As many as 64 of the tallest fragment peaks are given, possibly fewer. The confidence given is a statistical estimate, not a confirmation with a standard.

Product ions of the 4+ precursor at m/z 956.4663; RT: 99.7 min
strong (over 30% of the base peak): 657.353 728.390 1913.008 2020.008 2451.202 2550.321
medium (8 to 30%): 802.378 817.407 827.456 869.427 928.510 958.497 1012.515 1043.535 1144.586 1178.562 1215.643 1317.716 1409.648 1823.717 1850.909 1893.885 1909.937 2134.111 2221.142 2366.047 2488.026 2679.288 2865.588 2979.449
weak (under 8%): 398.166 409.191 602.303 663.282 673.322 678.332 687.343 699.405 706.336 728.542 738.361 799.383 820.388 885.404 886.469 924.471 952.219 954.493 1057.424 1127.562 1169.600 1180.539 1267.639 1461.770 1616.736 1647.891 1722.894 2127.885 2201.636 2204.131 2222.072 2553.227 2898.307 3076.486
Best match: GQQLVM[Oxidation]M[Oxidation]PNKHNVEVLGILSDDVETDTVAPGENLK, highly likely
PTMs: oxidation on M6 and oxidation on M7
Monoisotopic mass: 3821.8816 Da
Mass error: -11.9 ppm
Intensity explained: 48%
Backbone bonds with an ion: 13 of 34
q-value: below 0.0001
From protein: Eukaryotic peptide chain release factor GTP-binding subunit ERF3A (GSPT1, P15170)
Protein positions: 329-363
Measured neutral mass: 3821.836 Da
Residues whose order the peaks leave open: G1-M6, M7-V15, V23-E24, P30-K35
Fragment assignments: 398.166: PGEN internal, 657.353: y6, 673.322: b6, 678.332: y13-NH3^2, 728.390: y7, 827.456: y8, 869.427: b15^2, 928.510: y9, 952.219: parent-NH3^4, 954.493: b17^2, 958.497: y18^2, 1043.535: y10, 1127.562: y11-NH3, 1144.586: y11, 1850.909: b16, 2134.111: b19, 2204.131: b20-NH3, 2221.142: b20, 2451.202: b22, 2679.288: b24, 2979.449: b27-NH3

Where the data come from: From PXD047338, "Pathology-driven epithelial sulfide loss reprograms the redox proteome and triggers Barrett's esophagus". The biological material was derived from Homo sapiens. The study examines protein persulfidation and total proteome changes in esophageal epithelium across healthy squamous, reflux-exposed (GERD) and metaplastic (Barrett's esophagus) tissue from patients. Experimental models altering hydrogen sulfide levels are also used. Conditions of this sample: material: esophageal biopsy. The proteins underwent trypsin digestion. Note that the instrument was timsTOF Pro 2.